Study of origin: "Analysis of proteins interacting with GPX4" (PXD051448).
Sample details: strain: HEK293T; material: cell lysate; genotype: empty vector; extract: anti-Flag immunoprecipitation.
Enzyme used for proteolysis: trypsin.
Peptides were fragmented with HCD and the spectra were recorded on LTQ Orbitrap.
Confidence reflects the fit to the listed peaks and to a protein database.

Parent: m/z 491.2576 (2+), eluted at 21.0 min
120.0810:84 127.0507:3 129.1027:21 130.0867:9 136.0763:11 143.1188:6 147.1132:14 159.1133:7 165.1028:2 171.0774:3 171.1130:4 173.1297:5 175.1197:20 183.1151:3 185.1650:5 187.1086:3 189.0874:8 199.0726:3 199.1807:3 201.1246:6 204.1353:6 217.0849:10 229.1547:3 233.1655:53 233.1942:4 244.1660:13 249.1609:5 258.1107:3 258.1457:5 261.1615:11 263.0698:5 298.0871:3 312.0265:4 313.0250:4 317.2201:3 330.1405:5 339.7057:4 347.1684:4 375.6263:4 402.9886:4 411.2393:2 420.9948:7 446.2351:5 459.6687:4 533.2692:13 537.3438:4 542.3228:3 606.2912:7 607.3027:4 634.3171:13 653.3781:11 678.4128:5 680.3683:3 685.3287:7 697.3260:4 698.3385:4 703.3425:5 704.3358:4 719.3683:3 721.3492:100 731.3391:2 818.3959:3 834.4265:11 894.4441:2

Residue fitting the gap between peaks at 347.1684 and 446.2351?
Observed 99.0667, residue mass 99.0684, matched to valine (V).

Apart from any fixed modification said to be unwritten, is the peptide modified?
Nope.

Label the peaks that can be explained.
y1 +R = 175.1197 | y3 +GD = 347.1684 | y4 +V = 446.2351 | y5 +S = 533.2692 | y6 +T = 634.3171 | y7 +S = 721.3492 | y8 +L = 834.4265 | b2 +FL = 261.1615 | y3-NH3 = 330.1405 | y7-H2O = 703.3425 | a2 = 233.1655 | internal SV-CO = 159.1133 | internal ST-H2O = 171.0774 | internal LS-CO = 173.1297 | internal LS-H2O = 183.1151 | internal SV = 187.1086 | internal ST = 189.0874 | internal LS = 201.1246 | imm. F = 120.0810

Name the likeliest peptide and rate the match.
FLSTSVGDR
ID confidence: very strong, 99%
Other candidates: none close

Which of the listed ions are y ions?
y1, y3, y4, y5, y6, y7 and y8.

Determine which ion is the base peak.
The identity of the m/z 721.3492 peak is y7: the last 7 residues (STSVGDR), charge 1+.

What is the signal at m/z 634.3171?
The ion observed at m/z 634.3171 is y6. It represents the last 6 residues (TSVGDR), charge 1+.